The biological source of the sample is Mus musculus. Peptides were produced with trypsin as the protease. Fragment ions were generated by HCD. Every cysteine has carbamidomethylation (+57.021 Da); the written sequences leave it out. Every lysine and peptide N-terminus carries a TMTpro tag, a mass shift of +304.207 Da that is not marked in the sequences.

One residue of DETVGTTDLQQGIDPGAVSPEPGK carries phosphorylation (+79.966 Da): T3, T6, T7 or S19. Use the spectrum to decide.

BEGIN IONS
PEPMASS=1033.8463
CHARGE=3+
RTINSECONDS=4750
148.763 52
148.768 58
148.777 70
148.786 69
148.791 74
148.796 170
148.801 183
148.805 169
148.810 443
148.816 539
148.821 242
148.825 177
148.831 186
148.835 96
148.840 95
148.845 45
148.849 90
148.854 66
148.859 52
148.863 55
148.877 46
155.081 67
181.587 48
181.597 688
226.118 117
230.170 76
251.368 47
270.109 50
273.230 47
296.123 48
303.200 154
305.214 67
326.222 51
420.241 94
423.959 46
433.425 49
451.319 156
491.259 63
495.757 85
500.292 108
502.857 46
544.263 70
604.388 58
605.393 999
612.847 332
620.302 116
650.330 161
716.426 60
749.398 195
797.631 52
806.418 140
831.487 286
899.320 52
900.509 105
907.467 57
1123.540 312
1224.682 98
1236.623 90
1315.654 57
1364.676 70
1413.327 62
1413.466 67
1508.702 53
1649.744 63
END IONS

What is seen for b_8 at 1123.540, b_9 at 1236.623 and b_10 at 1364.676 fits S19 and does not fit T7. Supporting ion data: b_8 at 1123.540, b_9 at 1236.623 and b_10 at 1364.676. Fit: S19, not T6. Ion evidence (b_3 at 650.330, b_4 at 749.398 and b_8 at 1123.540) fits S19, not T3. The site of modification is S19; the peptide is DETVGTTDLQQGIDPGAVS(ph)PEPGK.

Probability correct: 0.99
Annotation:
- 451.319: y_1
- 605.393: y_3
- 303.200: y_3++
- 831.487: y_5
- 420.241: b_1
- 650.330: b_3
- 749.398: b_4
- 806.418: b_5
- 907.467: b_6
- 1123.540: b_8
- 1236.623: b_9
- 1364.676: b_10
- 716.426: y_4-H2O
- 900.509: y_6-H3PO4
- 500.292: y_7-H3PO4++
- 1224.682: y_10-H3PO4
- 612.847: y_10-H3PO4++
- 226.118: internal PGA
- 270.109: internal DPG
- 305.214: tag ion